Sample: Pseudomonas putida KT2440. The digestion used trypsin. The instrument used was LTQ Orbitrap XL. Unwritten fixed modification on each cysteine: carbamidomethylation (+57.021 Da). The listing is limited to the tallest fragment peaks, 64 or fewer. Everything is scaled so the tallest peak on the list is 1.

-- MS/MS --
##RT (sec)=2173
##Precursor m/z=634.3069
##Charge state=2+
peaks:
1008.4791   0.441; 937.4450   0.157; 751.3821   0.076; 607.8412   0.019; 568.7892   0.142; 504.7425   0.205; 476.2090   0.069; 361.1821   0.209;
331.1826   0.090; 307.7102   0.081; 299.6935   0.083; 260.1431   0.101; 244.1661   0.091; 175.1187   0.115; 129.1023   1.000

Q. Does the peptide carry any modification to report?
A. No reportable modification.

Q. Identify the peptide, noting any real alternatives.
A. MKAGEFKDGER
Estimated confidence: 99%
Alternative assignments: none

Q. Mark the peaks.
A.
175.1187: y1
260.1431: b2
331.1826: b3
361.1821: y3
476.2090: y4
504.7425: y9^2
568.7892: y10^2
751.3821: y6
937.4450: y8
1008.4791: y9

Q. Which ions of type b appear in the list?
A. b2 and b3.

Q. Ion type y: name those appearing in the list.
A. y1, y3, y4, y6, y8, y9 and y10.